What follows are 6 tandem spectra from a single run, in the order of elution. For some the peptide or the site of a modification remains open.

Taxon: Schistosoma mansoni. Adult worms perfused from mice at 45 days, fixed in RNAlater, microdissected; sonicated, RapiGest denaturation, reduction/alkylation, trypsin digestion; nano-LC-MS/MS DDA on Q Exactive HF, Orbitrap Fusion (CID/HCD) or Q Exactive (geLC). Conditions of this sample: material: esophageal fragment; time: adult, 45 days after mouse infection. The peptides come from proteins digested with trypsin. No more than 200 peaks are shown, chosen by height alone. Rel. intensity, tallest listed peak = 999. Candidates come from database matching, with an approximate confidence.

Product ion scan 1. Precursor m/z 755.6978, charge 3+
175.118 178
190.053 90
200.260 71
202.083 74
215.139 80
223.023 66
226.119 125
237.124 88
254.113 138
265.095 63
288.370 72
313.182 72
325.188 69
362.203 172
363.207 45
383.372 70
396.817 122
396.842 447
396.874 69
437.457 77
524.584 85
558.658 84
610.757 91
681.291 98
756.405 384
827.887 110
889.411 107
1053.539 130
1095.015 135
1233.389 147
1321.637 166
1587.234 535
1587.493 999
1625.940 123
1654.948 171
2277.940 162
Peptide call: no reliable match

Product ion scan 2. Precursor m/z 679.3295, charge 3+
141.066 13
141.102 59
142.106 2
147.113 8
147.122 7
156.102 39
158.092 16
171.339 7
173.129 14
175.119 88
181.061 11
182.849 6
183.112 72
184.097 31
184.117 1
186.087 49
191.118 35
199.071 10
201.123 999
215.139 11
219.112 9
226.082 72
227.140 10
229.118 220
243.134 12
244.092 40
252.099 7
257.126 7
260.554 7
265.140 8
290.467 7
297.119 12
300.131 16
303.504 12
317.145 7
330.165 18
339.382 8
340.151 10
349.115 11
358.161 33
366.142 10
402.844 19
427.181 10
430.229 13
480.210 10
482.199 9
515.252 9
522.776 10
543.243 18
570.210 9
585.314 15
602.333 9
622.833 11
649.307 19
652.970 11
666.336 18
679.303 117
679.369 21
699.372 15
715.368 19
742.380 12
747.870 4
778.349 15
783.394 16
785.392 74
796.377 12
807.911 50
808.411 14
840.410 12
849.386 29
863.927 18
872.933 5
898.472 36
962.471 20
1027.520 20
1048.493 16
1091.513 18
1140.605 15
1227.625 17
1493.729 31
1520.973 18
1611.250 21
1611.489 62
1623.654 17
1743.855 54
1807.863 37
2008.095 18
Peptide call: DLENANASLELAETSM[Oxidation]RR
Probability: 85%
Calculated monoisotopic mass: 2034.9640 Da; Matched intensity: 61%; Order not fixed by the main ion series: D1-L2, N4-A5, N6-E13, T14-R17
Matched peaks: y1-NH3 (158.092); y1 (175.119); internal-NA (186.087); a2 (201.123); internal-LE-CO (215.139); internal-EN-H2O (226.082); b2 (229.118); internal-LE (243.134); internal-EN (244.092); internal-ANA (257.126); internal-NAN (300.131); a3 (330.165); b3-H2O (340.151); b3 (358.161); b5 (543.243); y5-NH3 (649.307); y5 (666.336); y6-NH3 (778.349); y7-NH3 (849.386); y8-NH3 (962.471); y9-NH3 (1091.513); y13 (1493.729); y16-CH4SO (1743.855); y16 (1807.863)

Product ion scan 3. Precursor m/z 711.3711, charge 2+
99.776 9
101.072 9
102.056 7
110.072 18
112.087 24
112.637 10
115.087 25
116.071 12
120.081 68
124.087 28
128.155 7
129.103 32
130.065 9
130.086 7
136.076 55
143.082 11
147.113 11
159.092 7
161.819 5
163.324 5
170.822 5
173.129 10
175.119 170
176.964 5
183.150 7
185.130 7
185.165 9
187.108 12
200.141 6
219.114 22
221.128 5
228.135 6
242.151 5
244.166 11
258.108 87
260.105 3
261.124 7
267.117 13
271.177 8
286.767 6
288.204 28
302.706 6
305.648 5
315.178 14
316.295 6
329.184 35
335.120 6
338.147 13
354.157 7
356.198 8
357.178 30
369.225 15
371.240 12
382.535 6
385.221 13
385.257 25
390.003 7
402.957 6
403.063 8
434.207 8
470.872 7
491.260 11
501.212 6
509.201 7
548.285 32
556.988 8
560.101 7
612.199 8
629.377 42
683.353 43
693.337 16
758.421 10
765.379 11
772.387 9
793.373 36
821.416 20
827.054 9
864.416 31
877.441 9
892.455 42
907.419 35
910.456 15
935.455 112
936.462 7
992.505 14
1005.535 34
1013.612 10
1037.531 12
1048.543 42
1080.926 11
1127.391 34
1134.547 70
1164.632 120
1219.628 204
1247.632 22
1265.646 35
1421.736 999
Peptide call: SVNYDITNINLR
Probability: 50%
Matched peaks: imm(R-NH3) (112.087); imm(Y) (136.076); y1 (175.119); b2 (187.108); y2-NH3 (271.177); y2 (288.204); y3-NH3 (385.221); y5 (629.377); a7 (765.379); b7 (793.373); b8 (907.419); b10 (1134.547); b11 (1247.632); prec (1421.736)

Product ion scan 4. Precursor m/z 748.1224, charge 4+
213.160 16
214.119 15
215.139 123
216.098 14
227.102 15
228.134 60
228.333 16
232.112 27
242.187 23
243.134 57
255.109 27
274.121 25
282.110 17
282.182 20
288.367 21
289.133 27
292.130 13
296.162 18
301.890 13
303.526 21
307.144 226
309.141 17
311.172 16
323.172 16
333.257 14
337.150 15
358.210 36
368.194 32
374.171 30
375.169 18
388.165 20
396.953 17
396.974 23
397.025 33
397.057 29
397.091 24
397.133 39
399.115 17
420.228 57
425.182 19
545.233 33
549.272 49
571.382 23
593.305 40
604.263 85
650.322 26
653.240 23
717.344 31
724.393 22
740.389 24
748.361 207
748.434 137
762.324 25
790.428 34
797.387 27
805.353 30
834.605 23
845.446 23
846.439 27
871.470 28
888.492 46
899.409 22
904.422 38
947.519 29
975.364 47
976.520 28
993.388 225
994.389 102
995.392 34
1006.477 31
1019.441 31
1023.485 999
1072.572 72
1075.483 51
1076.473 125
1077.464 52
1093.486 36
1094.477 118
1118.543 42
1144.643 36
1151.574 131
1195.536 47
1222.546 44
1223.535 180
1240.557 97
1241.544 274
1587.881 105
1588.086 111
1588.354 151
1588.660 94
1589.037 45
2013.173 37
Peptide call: no reliable match

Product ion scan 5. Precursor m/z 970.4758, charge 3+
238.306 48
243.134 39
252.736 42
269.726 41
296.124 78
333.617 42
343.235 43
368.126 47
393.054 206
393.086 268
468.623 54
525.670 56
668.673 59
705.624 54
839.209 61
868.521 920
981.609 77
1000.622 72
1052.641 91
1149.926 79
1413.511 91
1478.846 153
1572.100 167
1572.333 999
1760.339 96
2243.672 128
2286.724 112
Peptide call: C[Carbamidomethyl]GYTGEDGYEISVPSEIAIPIAEALVR
Probability: 60%
Matched peaks: y8 (868.521); y9 (981.609); y10 (1052.641); y14 (1478.846)

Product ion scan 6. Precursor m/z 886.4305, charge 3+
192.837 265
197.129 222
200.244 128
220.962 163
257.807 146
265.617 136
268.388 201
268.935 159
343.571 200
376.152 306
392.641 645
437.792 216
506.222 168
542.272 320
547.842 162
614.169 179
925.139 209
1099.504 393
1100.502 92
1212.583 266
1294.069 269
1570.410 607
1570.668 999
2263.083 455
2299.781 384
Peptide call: VPYDVYEVEITHLLDDVDYGFR
Probability: 60%
Matched peaks: b2 (197.129); y4 (542.272); y9 (1099.504); y9 iso1 (1100.502); y10 (1212.583)